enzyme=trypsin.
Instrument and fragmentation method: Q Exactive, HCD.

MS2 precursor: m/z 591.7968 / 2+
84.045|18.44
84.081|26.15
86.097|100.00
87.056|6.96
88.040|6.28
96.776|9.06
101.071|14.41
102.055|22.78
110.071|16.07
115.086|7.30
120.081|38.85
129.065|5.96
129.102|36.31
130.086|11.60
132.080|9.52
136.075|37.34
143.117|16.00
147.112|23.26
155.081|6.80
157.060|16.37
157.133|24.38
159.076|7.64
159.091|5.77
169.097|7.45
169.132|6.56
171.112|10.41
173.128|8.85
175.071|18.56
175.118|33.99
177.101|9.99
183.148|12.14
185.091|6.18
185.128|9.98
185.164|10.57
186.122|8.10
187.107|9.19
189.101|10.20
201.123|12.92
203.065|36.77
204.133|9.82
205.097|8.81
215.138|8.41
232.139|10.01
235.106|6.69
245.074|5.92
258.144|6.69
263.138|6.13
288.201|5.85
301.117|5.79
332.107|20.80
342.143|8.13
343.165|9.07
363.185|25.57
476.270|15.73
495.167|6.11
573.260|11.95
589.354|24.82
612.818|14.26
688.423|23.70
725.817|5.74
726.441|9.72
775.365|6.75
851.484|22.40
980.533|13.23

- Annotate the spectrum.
  147.112 = y1; 363.185 = y3; 476.270 = y4; 589.354 = y5; 688.423 = y6; 851.484 = y7; 980.533 = y8; 203.065 = b2; 332.107 = b3; 495.167 = b4; 129.102 = y1-H2O; 130.086 = y1-NH3; 258.144 = y2-H2O; 175.071 = a2; 84.045 = immonium E-H2O; 84.081 = immonium K-NH3; 86.097 = immonium L/I; 88.040 = immonium D; 102.055 = immonium E; 136.075 = immonium Y

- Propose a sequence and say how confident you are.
  SDEYVLLSEK (0.99)

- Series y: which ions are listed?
  y1, y3, y4, y5, y6, y7 and y8.